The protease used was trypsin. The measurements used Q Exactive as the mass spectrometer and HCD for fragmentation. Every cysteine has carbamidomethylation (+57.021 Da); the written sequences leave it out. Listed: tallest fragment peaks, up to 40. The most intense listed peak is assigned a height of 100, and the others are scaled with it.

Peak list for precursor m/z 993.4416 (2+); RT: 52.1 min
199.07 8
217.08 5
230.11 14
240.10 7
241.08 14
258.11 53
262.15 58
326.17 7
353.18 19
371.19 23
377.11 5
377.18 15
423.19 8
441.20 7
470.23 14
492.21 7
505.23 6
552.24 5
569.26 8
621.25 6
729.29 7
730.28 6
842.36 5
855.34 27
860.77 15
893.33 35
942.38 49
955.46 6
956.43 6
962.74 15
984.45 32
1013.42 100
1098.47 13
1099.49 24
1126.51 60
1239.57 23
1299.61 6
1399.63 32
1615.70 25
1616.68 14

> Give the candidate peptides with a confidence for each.
QEISECLIASSFEDDSR
P(correct): 0.99

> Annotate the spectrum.
ion	m/z
y9	1013.42
y10	1126.51
y2	262.15
b2	258.11
y8	942.38
precursor-H2O++	984.45
y12	1399.63
y7	855.34
y14	1615.70
b3	371.19
y11	1239.57
b3-H2O	353.18
y3	377.18
a2	230.11
b2-NH3	241.08
b5-H2O	569.26
int SE-H2O	199.07
y4	492.21
b2-H2O	240.10
b6-H2O	729.29
b4-NH3	441.20
y5	621.25
b6-NH3	730.28
b8-NH3	956.43
b8-H2O	955.46
b7-H2O	842.36
int SE	217.08
int SEC	377.11